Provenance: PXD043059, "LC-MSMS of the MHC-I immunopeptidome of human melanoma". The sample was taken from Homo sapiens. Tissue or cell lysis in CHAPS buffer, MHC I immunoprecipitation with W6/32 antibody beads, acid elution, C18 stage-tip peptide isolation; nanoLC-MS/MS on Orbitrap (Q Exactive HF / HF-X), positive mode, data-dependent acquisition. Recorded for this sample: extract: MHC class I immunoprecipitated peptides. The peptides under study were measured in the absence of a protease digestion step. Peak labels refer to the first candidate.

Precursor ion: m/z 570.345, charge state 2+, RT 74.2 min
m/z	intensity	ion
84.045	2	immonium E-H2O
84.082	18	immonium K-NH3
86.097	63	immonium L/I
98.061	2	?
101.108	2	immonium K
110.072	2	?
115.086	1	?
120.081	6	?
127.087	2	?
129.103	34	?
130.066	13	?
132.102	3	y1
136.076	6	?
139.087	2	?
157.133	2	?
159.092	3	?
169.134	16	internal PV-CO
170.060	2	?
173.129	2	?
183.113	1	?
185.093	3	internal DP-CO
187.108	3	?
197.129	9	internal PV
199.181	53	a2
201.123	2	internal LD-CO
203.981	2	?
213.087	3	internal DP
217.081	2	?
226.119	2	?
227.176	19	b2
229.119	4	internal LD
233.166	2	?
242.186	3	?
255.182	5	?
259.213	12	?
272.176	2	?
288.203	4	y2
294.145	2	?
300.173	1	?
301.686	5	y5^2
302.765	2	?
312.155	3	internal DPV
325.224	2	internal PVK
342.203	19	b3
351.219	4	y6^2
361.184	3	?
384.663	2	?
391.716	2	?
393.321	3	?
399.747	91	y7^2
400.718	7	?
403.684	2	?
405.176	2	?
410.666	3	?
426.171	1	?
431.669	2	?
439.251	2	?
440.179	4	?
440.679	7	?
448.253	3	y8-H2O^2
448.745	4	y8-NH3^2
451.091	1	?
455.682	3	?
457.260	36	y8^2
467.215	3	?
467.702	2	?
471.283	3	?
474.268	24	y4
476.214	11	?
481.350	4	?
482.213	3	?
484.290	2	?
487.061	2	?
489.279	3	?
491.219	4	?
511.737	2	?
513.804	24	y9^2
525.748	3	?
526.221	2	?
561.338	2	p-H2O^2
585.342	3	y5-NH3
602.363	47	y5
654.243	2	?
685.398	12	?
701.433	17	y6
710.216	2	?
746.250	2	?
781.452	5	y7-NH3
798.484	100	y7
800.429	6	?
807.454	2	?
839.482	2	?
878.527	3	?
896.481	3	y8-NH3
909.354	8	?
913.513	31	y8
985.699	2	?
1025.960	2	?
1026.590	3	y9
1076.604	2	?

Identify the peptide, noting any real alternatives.
- LLDPVKGERL (prob. 99%)

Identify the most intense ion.
The ion y7 gives the peak at m/z 798.484; it corresponds to the last 7 residues (PVKGERL), charge 1+.

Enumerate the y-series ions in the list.
y1, y2, y4, y5, y6, y7, y8 and y9.

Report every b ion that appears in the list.
b2 and b3.

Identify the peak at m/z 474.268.
m/z 474.268 = y4; the last 4 residues (GERL), charge 1+.